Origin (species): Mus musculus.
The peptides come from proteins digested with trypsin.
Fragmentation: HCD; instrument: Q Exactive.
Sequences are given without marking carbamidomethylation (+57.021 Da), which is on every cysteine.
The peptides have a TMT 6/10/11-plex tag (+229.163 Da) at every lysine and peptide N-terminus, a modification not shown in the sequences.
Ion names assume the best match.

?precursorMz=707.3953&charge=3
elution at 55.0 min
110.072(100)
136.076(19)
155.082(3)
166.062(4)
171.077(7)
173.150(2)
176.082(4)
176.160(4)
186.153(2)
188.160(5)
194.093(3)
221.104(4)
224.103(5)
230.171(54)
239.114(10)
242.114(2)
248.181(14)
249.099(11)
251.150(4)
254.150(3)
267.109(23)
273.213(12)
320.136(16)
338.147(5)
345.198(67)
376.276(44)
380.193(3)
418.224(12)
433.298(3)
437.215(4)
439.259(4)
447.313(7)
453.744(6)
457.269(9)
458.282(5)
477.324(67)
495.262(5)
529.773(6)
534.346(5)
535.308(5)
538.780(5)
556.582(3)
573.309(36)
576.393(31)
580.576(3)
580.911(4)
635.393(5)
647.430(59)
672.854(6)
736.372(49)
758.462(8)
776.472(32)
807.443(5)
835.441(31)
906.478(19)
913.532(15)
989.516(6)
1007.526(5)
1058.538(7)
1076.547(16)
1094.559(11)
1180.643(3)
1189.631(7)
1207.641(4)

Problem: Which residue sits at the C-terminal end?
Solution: Lysine, i.e. K.

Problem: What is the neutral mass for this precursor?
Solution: Taking the proton mass 1.00728 off the m/z and then multiplying by 3 gives 2119.164 Da.

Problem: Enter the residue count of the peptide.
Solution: Residue count: 15.

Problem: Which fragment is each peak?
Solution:
y1: 376.276
y2: 477.324
y3: 576.393
y4: 647.430
y5: 776.472
y6: 913.532
y6++: 457.269
b1: 345.198
b2: 458.282
b3: 573.309
b4: 736.372
b5: 835.441
b6: 906.478
b7: 1007.526
b8: 1094.559
b9: 1207.641
b10++: 672.854
y5-H2O: 758.462
b7-H2O: 989.516
b8-H2O: 1076.547
b9-H2O: 1189.631
a5: 807.443
internal HE-CO: 239.114
internal HE-H2O: 249.099
internal IH: 251.150
internal HE: 267.109
internal HEA-H2O: 320.136
internal HEA: 338.147
internal IHE: 380.193
internal HEAV: 437.215
H immonium: 110.072
Y immonium: 136.076
tag ion: 230.171

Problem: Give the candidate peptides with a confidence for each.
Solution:
1. N[+0.9840]LDYVATSIHEAVTK [99%]

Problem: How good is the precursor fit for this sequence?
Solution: The calculated m/z comes out at 707.3928, for an error of +3.5 ppm.